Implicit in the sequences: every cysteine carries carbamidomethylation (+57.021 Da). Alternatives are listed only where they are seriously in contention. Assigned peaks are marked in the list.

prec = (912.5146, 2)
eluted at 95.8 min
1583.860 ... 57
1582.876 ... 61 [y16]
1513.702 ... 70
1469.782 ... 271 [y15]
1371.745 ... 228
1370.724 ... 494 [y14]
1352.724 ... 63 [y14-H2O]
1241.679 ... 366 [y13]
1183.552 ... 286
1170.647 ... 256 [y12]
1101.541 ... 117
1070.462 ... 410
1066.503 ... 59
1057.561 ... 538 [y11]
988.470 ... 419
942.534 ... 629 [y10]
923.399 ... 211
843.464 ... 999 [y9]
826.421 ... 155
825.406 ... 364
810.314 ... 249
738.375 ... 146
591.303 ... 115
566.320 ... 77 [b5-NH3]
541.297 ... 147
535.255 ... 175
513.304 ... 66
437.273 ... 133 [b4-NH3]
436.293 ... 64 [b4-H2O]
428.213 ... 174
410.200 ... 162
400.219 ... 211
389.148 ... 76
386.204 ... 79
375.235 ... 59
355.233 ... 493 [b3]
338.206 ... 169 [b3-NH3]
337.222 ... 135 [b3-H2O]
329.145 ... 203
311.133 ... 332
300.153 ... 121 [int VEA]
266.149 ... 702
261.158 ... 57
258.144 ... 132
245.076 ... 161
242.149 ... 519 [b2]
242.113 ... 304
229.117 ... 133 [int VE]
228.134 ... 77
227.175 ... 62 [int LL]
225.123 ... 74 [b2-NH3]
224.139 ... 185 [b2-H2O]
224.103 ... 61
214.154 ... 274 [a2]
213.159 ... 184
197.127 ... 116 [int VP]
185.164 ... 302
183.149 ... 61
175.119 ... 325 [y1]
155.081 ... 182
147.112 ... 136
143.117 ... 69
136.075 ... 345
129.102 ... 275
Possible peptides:
1. QLLVEAIDVPAGTATLGR (near certain)
Modified residues: none
Mass error: -0.3 ppm
Matched intensity: 46%
Protein: Integrin beta-4 (ITGB4, P16144)
Protein positions: 959-976
Species: Homo sapiens
Observed mass: 1823.015 Da
Order taken from the database: Q1-L2, P10-G17
Likely also present: VLPGSSVLFLCDMQEK, charge 2, m/z 911.96; its peaks: y1 147.112, b2 213.159, y4 535.255, b6 541.297, y6 810.314, y7 923.399, y8 1070.462, y9 1183.552, y13 1513.702

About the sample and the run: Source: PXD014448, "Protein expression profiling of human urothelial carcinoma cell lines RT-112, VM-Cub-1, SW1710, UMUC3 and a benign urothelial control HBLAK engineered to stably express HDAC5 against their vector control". Species of origin: Homo sapiens. The peptides come from proteins digested with trypsin. MS2 spectra: HCD, acquired on Q Exactive.